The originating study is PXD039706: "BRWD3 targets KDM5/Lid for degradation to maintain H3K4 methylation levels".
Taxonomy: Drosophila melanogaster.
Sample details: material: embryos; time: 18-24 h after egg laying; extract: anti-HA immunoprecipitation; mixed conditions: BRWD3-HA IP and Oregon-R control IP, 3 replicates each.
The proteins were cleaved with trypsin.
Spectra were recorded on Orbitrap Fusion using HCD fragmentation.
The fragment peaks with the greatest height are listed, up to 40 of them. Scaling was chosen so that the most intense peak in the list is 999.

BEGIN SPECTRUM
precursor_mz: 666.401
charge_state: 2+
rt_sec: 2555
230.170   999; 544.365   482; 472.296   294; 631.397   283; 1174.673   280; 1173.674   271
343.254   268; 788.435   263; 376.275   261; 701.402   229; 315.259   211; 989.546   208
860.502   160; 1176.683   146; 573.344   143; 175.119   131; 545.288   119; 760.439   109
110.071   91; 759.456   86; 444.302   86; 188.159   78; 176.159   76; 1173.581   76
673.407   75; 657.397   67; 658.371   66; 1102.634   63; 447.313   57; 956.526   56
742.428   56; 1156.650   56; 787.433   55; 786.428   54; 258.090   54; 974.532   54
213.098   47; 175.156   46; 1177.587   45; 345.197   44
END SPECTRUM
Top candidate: [TMT6plex]-IETQSPAK[TMT6plex]
Confidence: high, 99%
Bonds covered: 7 of 7
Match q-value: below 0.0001
Taxon: Drosophila melanogaster
Neutral mass: 1330.787 Da
Residues whose order the peaks leave open: none
Identified fragments: 230.170 (tag ion), 544.365 (y3+), 472.296 (b2+), 631.397 (y4+), 343.254 (b1+), 788.435 (b5+), 376.275 (y1+), 701.402 (b4+), 315.259 (a1+), 989.546 (y7+), 860.502 (y6+), 573.344 (b3+), 760.439 (a5+), 759.456 (y5+), 444.302 (a2+), 673.407 (a4+), 657.397 (precursor-H2O++), 447.313 (y2+), 956.526 (b7+), 742.428 (y5-NH3+)